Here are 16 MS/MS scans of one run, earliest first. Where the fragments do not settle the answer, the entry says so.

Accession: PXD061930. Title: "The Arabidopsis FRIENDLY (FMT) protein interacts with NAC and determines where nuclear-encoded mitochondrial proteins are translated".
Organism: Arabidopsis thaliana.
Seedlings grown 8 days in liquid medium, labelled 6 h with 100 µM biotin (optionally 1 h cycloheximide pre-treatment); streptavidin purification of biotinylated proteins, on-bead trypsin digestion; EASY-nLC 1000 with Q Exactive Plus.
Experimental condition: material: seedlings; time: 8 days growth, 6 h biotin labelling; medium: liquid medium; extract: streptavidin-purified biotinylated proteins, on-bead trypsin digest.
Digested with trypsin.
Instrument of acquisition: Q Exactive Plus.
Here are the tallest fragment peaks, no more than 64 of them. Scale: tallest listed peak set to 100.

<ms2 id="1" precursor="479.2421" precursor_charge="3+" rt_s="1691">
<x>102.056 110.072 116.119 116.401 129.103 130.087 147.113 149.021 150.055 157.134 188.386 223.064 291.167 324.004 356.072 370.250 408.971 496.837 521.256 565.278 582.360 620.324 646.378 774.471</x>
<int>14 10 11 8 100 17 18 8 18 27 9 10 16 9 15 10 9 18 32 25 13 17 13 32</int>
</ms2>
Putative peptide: KVAAESNDVTEGSK with an M+1 precursor
Confidence: 0.90
Modifications: none; Theoretical neutral mass: 1433.6998 Da; Intensity explained: 49%
Annotation:
  102.06 Imm-E
  129.10 y1-H2O
  130.09 y1-NH3
  147.11 y1
  291.17 y3
  370.25 b4
  521.26 y5
  620.32 y6

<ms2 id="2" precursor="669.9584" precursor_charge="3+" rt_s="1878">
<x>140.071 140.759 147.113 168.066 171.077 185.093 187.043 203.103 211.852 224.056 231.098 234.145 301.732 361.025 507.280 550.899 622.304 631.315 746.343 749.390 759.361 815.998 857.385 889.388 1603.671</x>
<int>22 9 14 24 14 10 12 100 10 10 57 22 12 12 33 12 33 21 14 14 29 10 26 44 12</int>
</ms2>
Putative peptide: TEGNDDDM[Oxidation]KNLHN[Deamidated]SSVSK
Confidence: 0.90
Modifications: oxidation on M8 and deamidation on N13; Theoretical neutral mass: 2006.8487 Da; Precursor error: +2.3 ppm; Intensity explained: 68%
Annotation:
  147.11 y1
  203.10 a2
  231.10 b2
  234.15 y2
  507.28 y5
  622.30 y6
  631.32 y11(2+)
  746.34 y13(2+)
  759.36 y7
  857.39 y16-CH4SO(2+)
  889.39 y16(2+)

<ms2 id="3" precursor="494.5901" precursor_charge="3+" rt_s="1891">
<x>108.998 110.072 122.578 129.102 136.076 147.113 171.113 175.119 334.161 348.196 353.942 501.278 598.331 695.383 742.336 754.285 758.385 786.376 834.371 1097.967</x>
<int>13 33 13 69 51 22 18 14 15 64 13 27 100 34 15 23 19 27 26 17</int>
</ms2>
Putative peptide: TPSRDQTPPASPAR with an M+1 precursor
Confidence: 0.90
Modifications: none; Theoretical neutral mass: 1479.7430 Da; Intensity explained: 49%
Annotation:
  171.11 a2
  175.12 y1
  334.16 b6-H2O(2+)
  348.20 y7(2+)
  501.28 y5
  598.33 y6
  695.38 y7
  786.38 b7

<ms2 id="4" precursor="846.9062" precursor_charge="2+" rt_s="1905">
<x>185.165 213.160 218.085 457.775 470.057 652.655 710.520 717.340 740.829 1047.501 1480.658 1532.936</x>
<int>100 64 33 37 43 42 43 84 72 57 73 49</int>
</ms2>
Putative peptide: IVTDSESDKPENTEK with an M+1 precursor
Confidence: 0.60
Next best: something unlisted [0.40]
Annotation:
  185.17 a2
  213.16 b2
  717.34 y6
  1047.50 y9

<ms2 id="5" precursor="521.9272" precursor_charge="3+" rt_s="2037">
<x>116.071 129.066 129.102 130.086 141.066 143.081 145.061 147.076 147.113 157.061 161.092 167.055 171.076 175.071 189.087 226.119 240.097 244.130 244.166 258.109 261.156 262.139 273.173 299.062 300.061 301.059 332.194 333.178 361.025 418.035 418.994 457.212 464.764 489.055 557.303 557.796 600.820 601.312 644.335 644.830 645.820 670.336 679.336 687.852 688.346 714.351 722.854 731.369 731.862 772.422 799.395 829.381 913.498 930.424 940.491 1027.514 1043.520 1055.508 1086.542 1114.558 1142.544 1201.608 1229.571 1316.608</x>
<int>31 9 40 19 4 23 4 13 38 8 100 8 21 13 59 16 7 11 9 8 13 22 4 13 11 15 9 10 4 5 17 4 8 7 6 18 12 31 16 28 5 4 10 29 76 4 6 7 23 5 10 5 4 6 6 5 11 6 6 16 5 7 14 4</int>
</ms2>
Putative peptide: TSSSSADRPQTLAN[Deamidated]K
Confidence: 0.90
Next best: TSSSSADRPQ[Deamidated]TLANK [0.05]
Modifications: deamidation on N14; Theoretical neutral mass: 1562.7536 Da; Precursor error: +3.9 ppm; Intensity explained: 61%
Annotation (top candidate):
  129.10 y1-H2O
  130.09 y1-NH3
  147.08 int(SS-CO)
  147.11 y1
  157.06 int(SS-H2O)
  161.09 a2
  171.08 b2-H2O
  175.07 int(SS)
  189.09 b2
  226.12 int(PQ)
  244.13 y2-H2O
  258.11 b3-H2O
  262.14 y2
  333.18 y3
  464.76 y8(2+)
  557.80 y10(2+)
  601.31 y11(2+)
  644.83 y12(2+)
  679.34 y13-H2O(2+)
  688.35 y13(2+)
  722.85 y14-H2O(2+)
  731.86 y14(2+)
  772.42 y7
  1201.61 y11

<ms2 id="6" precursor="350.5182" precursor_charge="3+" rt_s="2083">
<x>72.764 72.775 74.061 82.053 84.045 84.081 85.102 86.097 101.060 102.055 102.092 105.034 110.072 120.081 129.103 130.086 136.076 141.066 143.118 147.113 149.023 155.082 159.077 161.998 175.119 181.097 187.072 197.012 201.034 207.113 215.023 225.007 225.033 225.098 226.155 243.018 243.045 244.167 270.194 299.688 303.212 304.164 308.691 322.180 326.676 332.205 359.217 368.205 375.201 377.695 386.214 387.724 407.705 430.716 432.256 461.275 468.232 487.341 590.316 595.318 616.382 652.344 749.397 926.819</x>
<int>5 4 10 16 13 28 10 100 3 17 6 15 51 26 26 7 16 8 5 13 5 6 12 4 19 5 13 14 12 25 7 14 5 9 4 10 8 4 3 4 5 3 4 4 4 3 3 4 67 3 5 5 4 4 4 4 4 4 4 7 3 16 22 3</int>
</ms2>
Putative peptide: LGEPGYKER with an M+1 precursor
Confidence: 0.90
Modifications: none; Theoretical neutral mass: 1047.5349 Da; Intensity explained: 44%
Annotation:
  84.05 Imm-E-H2O
  84.08 Imm-K-NH3
  86.10 Imm-L/I
  102.06 Imm-E
  136.08 Imm-Y
  143.12 a2
  175.12 y1
  304.16 y2
  326.68 y5(2+)
  375.20 y6(2+)
  430.72 y7-H2O(2+)
  432.26 y3
  468.23 y8(2+)
  595.32 y4
  652.34 y5
  749.40 y6

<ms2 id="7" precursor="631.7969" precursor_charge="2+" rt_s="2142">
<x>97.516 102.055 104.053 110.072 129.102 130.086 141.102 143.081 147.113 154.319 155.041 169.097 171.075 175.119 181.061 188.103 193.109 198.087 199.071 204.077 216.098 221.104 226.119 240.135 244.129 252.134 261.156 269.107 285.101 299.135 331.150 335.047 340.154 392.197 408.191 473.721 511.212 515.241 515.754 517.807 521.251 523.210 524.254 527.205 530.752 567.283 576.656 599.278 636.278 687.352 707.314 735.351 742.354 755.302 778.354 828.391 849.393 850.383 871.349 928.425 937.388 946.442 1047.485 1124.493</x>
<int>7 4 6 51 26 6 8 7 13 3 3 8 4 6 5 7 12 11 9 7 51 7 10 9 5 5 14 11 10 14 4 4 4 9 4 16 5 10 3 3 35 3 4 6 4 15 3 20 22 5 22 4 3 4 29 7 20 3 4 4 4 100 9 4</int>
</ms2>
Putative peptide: NTTPAAAN[Deamidated]NMTR
Confidence: 0.85
Next best: something unlisted [0.15]
Modifications: deamidation on N8; Theoretical neutral mass: 1261.5721 Da; Precursor error: +5.7 ppm; Intensity explained: 55%
Annotation:
  104.05 Imm-M
  141.10 int(PA-CO)
  143.08 int(AA)
  169.10 int(PA)
  175.12 y1
  188.10 a2
  198.09 b2-H2O
  199.07 b2-NH3
  216.10 b2
  240.14 int(PAA)
  299.14 b3-H2O
  473.72 y9(2+)
  515.24 y10-H2O(2+)
  521.25 y4
  524.25 y10(2+)
  636.28 y5
  707.31 y6
  778.35 y7
  849.39 y8
  928.43 y9-H2O
  946.44 y9
  1047.49 y10

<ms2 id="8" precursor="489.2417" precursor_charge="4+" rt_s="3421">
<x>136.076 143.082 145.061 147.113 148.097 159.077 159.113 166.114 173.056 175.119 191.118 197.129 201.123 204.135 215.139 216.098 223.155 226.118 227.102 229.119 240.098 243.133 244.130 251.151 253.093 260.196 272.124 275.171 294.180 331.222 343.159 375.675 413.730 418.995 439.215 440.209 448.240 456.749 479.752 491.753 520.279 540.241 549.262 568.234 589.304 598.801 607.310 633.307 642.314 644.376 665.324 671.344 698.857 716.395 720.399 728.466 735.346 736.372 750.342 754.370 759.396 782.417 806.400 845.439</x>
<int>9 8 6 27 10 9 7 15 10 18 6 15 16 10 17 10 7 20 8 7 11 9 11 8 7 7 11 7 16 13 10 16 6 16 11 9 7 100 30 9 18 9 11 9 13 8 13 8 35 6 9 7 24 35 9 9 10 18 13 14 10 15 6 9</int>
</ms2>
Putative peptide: N[Deamidated]GVASQLSVDHEPSKEQK
Confidence: 0.98
Modifications: deamidation on N1; Theoretical neutral mass: 1952.9439 Da; Precursor error: -3.2 ppm; Intensity explained: 30%
Annotation:
  145.06 a2
  147.11 y1
  173.06 b2
  244.13 a3
  272.12 b3
  275.17 y2
  343.16 b4
  491.75 y8(2+)
  540.24 b6-H2O
  549.26 y9(2+)
  598.80 y10(2+)
  633.31 y11-H2O(2+)
  642.31 y11(2+)
  671.34 b7
  698.86 y12(2+)
  716.40 y6
  754.37 y13-NH3(2+)
  806.40 y14(2+)
  845.44 y7

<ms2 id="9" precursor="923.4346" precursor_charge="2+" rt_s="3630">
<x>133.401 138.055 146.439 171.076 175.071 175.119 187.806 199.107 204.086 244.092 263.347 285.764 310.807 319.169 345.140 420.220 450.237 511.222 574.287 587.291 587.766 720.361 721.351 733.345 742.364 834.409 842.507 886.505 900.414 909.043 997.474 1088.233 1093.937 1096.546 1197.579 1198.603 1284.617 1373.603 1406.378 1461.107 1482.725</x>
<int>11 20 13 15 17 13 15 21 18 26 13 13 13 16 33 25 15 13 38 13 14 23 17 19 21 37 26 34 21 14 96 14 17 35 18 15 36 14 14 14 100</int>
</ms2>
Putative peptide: SSSTPTSTVYNSGGVTGSR with an M+1 precursor
Confidence: 0.99
Modifications: none; Theoretical neutral mass: 1843.8548 Da; Intensity explained: 54%
Annotation:
  175.07 b2
  175.12 y1
  199.11 int(TP)
  244.09 b3-H2O
  319.17 y3
  345.14 b4-H2O
  420.22 y4
  720.36 y8
  733.35 y15-NH3(2+)
  834.41 y9
  997.47 y10
  1096.55 y11
  1197.58 y12
  1284.62 y13
  1482.73 y15

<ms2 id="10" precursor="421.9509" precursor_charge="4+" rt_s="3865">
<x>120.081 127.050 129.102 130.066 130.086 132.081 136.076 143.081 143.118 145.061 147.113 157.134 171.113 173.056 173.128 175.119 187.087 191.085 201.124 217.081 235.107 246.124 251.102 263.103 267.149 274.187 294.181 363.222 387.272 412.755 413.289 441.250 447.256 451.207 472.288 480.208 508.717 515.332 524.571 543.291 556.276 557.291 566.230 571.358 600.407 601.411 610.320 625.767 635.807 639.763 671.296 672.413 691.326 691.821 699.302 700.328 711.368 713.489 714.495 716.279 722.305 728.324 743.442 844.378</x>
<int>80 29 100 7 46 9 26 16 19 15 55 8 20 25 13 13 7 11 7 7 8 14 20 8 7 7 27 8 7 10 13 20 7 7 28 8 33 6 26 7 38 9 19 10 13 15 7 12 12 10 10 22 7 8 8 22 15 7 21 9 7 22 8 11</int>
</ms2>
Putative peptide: LGDEEREKGN[Deamidated]DFFK
Confidence: 0.50
Next best: IGDEEREKGN[Deamidated]DFFK [0.50]
Annotation (top candidate):
  120.08 Imm-F
  129.10 y1-H2O
  130.09 y1-NH3
  143.12 a2
  147.11 y1
  171.11 b2
  294.18 y2
  441.25 y3
  524.57 y13(3+)
  543.29 int(EREK)
  556.28 y4
  635.81 y10(2+)
  671.30 y5
  691.33 y11-H2O(2+)
  691.82 y11-NH3(2+)
  700.33 b6
  728.32 y6

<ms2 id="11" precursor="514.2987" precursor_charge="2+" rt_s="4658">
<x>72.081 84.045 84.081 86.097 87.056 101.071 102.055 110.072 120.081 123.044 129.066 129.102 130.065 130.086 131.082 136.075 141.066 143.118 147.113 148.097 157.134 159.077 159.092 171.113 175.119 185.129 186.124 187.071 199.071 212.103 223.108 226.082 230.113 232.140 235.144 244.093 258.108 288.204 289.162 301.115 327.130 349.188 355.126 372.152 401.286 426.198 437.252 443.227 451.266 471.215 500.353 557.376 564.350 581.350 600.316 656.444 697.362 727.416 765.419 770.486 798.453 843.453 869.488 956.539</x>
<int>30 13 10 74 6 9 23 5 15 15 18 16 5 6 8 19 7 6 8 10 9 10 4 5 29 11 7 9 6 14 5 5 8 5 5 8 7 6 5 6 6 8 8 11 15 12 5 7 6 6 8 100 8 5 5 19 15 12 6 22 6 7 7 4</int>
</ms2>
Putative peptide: no reliable match

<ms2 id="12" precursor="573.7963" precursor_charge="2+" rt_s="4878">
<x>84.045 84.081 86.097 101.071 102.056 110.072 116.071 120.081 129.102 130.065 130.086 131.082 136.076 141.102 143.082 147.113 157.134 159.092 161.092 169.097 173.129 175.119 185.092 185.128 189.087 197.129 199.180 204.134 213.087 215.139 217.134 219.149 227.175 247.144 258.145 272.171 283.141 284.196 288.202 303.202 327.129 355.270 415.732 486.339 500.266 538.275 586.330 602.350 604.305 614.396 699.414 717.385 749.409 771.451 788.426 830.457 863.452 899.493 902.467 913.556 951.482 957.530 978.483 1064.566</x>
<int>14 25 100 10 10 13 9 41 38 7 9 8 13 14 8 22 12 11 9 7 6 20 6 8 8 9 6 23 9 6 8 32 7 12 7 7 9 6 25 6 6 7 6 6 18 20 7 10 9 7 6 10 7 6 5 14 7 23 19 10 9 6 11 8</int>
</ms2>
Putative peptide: APN[Deamidated]NFGEIVGK
Confidence: 0.45
Next best: APNN[Deamidated]FGEIVGK [0.45]
Annotation (top candidate):
  84.05 Imm-E-H2O
  84.08 Imm-K-NH3
  86.10 Imm-L/I
  102.06 Imm-E
  120.08 Imm-F
  129.10 y1-H2O
  130.09 y1-NH3
  141.10 a2
  147.11 y1
  169.10 b2
  204.13 y2
  303.20 y3
  327.13 int(PN[Deamidated]N)
  538.28 y10(2+)
  602.35 y6
  749.41 y7
  863.45 y8
  978.48 y9

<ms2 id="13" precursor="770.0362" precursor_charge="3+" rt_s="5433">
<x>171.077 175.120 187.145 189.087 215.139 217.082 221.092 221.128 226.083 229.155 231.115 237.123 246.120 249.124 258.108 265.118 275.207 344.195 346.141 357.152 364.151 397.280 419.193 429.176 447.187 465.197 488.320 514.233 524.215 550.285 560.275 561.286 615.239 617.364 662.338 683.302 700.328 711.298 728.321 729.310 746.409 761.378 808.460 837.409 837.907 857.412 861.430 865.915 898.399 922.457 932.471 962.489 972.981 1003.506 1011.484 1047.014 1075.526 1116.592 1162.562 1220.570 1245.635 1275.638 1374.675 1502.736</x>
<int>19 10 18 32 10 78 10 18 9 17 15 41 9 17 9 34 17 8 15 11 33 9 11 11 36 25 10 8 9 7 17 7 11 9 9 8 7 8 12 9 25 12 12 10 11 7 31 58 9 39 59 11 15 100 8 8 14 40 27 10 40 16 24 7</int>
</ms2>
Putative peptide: TDFTLGGNQEEIAADEENVKK
Confidence: 0.99
Modifications: none; Theoretical neutral mass: 2307.0866 Da; Precursor error: +0.1 ppm; Intensity explained: 68%
Annotation:
  187.15 int(TL-CO)
  189.09 a2
  215.14 int(TL)
  217.08 b2
  221.13 int(FT-CO)
  231.12 int(FT-H2O)
  249.12 int(FT)
  258.11 int(QE)
  275.21 y2
  346.14 b3-H2O
  357.15 int(GGNQ)
  364.15 b3
  429.18 int(GNQE)
  447.19 b4-H2O
  465.20 b4
  488.32 y4
  550.29 y10-NH3(2+)
  560.28 b5-H2O
  617.36 y5
  746.41 y6
  837.41 y15(2+)
  837.91 y15(2+) M+1
  861.43 y7
  865.92 y16(2+)
  922.46 y17(2+)
  932.47 y8
  972.98 y18(2+)
  1003.51 y9
  1116.59 y10
  1245.64 y11
  1374.68 y12
  1502.74 y13

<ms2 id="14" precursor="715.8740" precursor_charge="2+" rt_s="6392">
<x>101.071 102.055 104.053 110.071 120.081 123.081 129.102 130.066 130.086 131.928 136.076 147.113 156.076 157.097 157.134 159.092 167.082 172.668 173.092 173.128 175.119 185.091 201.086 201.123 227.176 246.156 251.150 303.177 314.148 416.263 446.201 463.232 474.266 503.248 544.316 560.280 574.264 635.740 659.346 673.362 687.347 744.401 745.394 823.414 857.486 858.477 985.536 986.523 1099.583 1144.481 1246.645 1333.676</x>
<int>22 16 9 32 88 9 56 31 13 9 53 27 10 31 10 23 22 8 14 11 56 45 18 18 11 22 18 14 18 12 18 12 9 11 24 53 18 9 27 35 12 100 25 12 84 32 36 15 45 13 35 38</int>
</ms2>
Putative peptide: PSFNQLAEQLQR
Confidence: 0.99
Modifications: none; Theoretical neutral mass: 1429.7314 Da; Precursor error: +1.4 ppm; Intensity explained: 58%
Annotation:
  101.07 Imm-Q
  102.06 Imm-E
  120.08 Imm-F
  157.10 a2
  167.08 b2-H2O
  173.09 int(AE-CO)
  175.12 y1
  185.09 b2
  201.09 int(AE)
  303.18 y2
  314.15 b3-H2O
  416.26 y3
  446.20 b4
  544.32 y4
  574.26 b5
  673.36 y5
  687.35 b6
  744.40 y6
  857.49 y7
  985.54 y8
  1099.58 y9
  1246.65 y10
  1333.68 y11

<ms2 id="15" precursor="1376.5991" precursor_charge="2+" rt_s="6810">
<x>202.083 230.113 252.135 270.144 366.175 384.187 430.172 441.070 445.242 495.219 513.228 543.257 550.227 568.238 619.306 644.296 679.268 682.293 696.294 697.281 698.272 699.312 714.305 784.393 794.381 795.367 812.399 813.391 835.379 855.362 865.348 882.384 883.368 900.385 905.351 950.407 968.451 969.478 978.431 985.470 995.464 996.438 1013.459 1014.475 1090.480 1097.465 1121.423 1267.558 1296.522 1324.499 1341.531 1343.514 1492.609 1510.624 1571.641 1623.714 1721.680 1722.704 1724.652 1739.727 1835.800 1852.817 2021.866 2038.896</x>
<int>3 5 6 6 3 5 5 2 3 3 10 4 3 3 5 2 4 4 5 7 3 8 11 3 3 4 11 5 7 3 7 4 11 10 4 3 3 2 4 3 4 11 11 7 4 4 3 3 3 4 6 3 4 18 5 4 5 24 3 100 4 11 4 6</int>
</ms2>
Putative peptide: SNPATNEWIPATEEDFDSESSSKPN
Confidence: 0.99
Modifications: none; Theoretical neutral mass: 2751.1784 Da; Precursor error: +1.9 ppm; Intensity explained: 71%
Annotation:
  202.08 b2
  230.11 y2
  252.14 int(PAT-H2O)
  270.14 int(PAT)
  384.19 int(NPAT)
  430.17 int(NEW)
  445.24 y4
  513.23 int(PATNE)
  543.26 int(NEWI)
  568.24 b6-NH3
  619.31 y6
  696.29 b7-H2O
  697.28 b7-NH3
  699.31 int(PATNEW)
  714.31 b7
  835.38 y8
  882.38 b8-H2O
  883.37 b8-NH3
  900.39 b8
  950.41 y9
  985.47 a9
  995.46 b9-H2O
  996.44 b9-NH3
  1013.46 b9
  1097.47 y10
  1267.56 y23-NH3(2+)
  1341.53 y12
  1571.64 y14
  1722.70 y16-NH3
  1739.73 y16
  1835.80 y17-NH3
  1852.82 y17
  2021.87 y18-NH3
  2038.90 y18

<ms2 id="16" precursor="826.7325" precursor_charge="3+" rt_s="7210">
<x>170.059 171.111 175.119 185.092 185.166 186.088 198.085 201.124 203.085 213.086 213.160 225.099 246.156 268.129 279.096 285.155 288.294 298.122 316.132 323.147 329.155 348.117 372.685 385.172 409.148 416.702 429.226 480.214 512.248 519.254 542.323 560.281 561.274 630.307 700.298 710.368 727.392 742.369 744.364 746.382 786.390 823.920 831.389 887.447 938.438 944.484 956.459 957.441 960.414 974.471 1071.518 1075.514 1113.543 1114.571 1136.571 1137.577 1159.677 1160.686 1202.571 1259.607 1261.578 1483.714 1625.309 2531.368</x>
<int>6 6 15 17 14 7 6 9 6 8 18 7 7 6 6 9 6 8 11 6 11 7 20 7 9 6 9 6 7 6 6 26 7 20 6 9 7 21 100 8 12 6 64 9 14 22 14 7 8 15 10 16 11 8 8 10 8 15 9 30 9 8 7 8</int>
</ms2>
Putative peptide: VLESIEDTSPM[Oxidation]PSMLSPQESAGR with an M+1 precursor
Confidence: 0.90
Modifications: oxidation on M11; Theoretical neutral mass: 2476.1462 Da; Intensity explained: 54%
Annotation:
  175.12 y1
  185.09 int(SP)
  185.17 a2
  201.12 int(SI)
  213.16 b2
  298.12 int(PSM-H2O)
  316.13 int(PSM)
  372.69 y7(2+)
  519.25 y5
  542.32 b5
  630.31 y12(2+)
  744.36 y7
  786.39 b7
  831.39 y8
  887.45 b8
  944.48 y9
  956.46 b9-H2O
  974.47 b9
  1071.52 b10
  1075.51 y10
  1259.61 y12